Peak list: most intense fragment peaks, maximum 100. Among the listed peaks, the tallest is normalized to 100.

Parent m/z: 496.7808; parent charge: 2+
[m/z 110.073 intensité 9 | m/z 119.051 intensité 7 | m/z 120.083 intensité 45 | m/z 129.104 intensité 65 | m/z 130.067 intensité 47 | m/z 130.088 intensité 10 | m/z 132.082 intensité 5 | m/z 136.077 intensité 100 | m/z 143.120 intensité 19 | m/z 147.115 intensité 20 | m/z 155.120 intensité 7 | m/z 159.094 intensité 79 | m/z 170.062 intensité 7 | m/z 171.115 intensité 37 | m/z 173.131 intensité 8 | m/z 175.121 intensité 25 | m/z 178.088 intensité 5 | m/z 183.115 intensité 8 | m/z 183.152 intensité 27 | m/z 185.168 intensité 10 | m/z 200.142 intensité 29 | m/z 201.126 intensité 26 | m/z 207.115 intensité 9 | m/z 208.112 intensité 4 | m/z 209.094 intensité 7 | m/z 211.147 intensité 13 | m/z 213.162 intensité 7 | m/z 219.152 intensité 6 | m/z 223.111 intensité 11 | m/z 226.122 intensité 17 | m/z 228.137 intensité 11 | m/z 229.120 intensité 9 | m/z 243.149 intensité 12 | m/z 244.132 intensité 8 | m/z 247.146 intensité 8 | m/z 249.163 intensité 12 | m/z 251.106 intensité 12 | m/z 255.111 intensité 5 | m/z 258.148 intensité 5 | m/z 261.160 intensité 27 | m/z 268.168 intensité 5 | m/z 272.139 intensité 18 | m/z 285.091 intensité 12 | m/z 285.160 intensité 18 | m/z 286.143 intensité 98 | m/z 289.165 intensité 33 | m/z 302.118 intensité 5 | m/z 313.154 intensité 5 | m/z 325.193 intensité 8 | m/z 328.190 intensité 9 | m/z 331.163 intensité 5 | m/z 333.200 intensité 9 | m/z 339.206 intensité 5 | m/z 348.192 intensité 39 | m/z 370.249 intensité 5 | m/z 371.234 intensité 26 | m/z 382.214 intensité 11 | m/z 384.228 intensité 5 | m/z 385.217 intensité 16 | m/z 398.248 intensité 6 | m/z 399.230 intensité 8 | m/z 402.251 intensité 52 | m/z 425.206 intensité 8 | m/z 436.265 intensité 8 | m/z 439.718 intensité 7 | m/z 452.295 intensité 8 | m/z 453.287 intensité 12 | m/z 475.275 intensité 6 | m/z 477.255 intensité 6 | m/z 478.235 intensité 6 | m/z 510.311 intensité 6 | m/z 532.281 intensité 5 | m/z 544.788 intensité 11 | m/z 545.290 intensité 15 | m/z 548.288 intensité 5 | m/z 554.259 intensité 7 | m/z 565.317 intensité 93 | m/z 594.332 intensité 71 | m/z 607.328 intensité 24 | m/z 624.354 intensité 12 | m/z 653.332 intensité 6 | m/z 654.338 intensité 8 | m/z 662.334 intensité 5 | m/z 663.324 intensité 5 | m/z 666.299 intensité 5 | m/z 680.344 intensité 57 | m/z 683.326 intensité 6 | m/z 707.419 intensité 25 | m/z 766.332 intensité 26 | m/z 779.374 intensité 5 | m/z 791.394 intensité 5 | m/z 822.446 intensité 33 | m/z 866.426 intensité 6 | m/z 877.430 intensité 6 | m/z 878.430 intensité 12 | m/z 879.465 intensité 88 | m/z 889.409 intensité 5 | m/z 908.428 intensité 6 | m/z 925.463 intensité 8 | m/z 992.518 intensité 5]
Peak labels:
147.115 → y1 +K
261.160 → y2 +N
348.192 → y3 +S
594.332 → y5 +VF
707.419 → y6 +I
822.446 → y7 +D
879.465 → y8 +G
171.115 → b2 +LG
286.143 → b3 +D
399.230 → b4 +I
129.104 → y1-H2O
130.088 → y1-NH3
243.149 → y2-H2O
244.132 → y2-NH3
331.163 → y3-NH3
477.255 → y4-H2O
478.235 → y4-NH3
143.120 → a2
258.148 → a3
371.234 → a4
328.190 → int(DIV)
120.083 → immonium F
Best candidate: LGDIVFSNK
Reliability: 0.99
Monoisotopic mass: 991.5338 Da
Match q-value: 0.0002

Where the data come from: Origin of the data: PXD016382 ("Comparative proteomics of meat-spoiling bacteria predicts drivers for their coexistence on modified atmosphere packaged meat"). Experimental condition: material: bacterial cells; medium: meat simulation medium; time: exponential growth phase. The proteins had been digested by trypsin. Fragment spectra were generated by HCD and measured on Q Exactive HF-X.